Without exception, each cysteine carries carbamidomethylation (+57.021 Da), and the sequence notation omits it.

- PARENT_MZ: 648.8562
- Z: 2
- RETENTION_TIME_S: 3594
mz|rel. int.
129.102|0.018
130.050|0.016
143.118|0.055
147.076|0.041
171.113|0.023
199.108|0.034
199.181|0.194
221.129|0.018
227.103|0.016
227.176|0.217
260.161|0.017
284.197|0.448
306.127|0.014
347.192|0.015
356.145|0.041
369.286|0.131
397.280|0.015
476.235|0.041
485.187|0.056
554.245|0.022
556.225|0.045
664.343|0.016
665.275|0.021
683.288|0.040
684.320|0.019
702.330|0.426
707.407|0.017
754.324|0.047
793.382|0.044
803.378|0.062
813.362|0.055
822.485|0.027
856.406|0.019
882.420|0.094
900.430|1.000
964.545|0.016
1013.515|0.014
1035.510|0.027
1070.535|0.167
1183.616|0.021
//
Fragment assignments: 347.192 (y3 +EAK), 476.235 (y4 +E), 702.330 (y6 +PE), 803.378 (y7 +T), 900.430 (y8 +P), 1013.515 (y9 +I), 1070.535 (y10 +G), 1183.616 (y11 +L), 227.176 (b2 +IL), 284.197 (b3 +G), 397.280 (b4 +I), 129.102 (y1-H2O), 684.320 (y6-H2O), 882.420 (y8-H2O), 199.181 (a2), 369.286 (a4), 143.118 (int LG-CO), 171.113 (int LG), 199.108 (int PT), 227.103 (int PE), 356.145 (int PEE), 485.187 (int PEEE), 554.245 (int PTPEE), 556.225 (int PEEEA), 683.288 (int PTPEEE)
Possible identities:
  ILGIPTPEEEAK: 99%
Formula: C58H97N13O20 | Backbone bonds with an ion: 8 of 11 | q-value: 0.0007 | Neutral mass: 1295.698 Da

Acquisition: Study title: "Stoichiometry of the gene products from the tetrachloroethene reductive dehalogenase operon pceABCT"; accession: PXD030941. Protease: trypsin. Data were collected on Orbitrap Exploris 480.